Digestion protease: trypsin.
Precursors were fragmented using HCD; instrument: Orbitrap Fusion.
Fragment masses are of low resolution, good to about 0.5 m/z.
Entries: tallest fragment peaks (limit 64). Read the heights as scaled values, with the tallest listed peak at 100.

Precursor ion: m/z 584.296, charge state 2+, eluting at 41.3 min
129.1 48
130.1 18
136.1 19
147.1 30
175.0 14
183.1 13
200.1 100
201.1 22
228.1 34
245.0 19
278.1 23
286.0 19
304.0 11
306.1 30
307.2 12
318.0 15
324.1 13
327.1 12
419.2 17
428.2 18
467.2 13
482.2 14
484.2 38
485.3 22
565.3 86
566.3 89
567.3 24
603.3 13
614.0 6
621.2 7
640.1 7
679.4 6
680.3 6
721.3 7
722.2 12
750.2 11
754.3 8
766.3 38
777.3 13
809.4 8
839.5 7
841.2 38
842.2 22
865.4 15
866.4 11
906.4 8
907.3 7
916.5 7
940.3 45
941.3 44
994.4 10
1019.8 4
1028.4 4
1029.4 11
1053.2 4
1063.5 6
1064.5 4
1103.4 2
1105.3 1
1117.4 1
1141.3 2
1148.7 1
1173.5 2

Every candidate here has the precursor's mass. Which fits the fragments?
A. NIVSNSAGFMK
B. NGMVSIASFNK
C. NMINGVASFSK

A, that is, NIVSNSAGFMK. The counts of b and y ions that match are 10 for A, 7 for B and 3 for C.

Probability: 99%
Fragment assignments:
  200.1 a2
  129.1 y1-H2O
  940.3 y9
  841.2 y8
  228.1 b2
  147.1 y1
  278.1 y2
  842.2 y8 13C
  482.2 y4
  327.1 b3
  754.3 y7
  640.1 y6